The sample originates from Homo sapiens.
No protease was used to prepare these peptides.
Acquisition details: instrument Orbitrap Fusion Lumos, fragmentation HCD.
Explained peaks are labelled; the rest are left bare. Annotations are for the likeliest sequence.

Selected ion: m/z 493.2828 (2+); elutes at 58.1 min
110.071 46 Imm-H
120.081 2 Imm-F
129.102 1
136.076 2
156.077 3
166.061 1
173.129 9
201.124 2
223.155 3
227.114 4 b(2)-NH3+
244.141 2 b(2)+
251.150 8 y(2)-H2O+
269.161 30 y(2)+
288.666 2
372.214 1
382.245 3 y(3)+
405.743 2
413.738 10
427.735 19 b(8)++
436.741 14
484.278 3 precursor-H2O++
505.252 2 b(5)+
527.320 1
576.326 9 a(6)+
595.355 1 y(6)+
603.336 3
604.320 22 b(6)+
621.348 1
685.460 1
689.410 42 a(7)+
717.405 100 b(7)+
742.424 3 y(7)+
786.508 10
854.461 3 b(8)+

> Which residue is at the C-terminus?
L/I = leucine or isoleucine.

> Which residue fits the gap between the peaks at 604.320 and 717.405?
With a residue mass of 113.084, leucine or isoleucine (L/I) matches the gap of 113.085.

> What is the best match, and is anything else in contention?
SRFGGVLHL - 0.99

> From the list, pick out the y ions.
y2, y3, y6 and y7.

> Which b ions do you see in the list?
b2, b5, b6, b7 and b8.